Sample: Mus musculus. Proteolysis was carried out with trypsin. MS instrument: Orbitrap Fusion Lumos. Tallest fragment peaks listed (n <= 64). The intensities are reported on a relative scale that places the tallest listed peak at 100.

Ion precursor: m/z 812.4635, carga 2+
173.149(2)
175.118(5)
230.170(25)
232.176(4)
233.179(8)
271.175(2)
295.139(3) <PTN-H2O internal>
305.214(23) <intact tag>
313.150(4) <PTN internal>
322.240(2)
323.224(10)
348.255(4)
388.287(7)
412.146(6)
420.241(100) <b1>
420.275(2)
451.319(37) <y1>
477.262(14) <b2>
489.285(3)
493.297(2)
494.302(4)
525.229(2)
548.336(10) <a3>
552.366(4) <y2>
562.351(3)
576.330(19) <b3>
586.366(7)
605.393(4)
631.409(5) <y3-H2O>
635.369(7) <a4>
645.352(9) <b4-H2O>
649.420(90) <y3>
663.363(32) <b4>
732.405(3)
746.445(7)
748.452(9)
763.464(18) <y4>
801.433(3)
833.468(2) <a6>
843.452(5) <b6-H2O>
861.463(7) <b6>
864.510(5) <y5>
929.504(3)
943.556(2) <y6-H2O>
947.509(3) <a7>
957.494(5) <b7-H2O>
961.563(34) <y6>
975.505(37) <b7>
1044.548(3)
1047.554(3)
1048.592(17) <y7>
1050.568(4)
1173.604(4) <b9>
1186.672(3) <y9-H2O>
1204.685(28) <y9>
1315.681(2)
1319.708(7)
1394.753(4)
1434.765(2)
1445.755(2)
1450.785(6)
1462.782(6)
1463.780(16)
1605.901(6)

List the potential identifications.
[+304.2071]-N[+0.9840]GVSPTNPTK[+304.2071]
Assignment confidence: very strong